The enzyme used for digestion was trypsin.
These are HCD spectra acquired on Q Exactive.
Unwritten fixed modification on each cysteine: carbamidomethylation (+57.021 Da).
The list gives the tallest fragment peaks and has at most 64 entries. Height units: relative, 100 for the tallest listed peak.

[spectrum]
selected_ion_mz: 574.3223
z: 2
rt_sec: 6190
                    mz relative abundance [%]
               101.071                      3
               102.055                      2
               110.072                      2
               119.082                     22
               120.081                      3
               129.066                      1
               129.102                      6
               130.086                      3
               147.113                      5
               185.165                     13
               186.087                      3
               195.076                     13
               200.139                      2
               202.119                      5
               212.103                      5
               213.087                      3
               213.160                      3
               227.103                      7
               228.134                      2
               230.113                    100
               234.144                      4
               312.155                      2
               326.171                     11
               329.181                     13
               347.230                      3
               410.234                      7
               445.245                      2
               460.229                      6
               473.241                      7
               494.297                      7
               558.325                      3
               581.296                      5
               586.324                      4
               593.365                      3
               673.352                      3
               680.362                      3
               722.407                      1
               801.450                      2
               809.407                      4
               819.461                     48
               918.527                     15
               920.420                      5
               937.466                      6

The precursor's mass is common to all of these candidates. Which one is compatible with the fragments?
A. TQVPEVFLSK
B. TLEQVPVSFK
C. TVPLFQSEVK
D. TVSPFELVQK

A, which is TQVPEVFLSK. Matches (b and y ions) = 11 for A, 1 for B, 2 for C and 1 for D.

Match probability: 99%
Peak annotations:
b(2)	230.113
y(7)	819.461
y(8)	918.527
b(3)	329.181
internal VPE	326.171
y(7)^2	410.234
internal PEVF	473.241
y(4)	494.297
internal PE	227.103
y(1)-H2O	129.102
y(1)	147.113
b(2)-H2O	212.103
a(2)	202.119
internal PEVFL	586.324
y(2)	234.144
Imm-Q	101.071
y(3)	347.230
y(5)	593.365
Imm-F	120.081
b(2)-NH3	213.087
y(1)-NH3	130.086
internal PEVFLS	673.352
internal QV	228.134
b(3)-NH3	312.155
internal QV-CO	200.139
y(7)-H2O	801.450
Imm-E	102.055
y(6)	722.407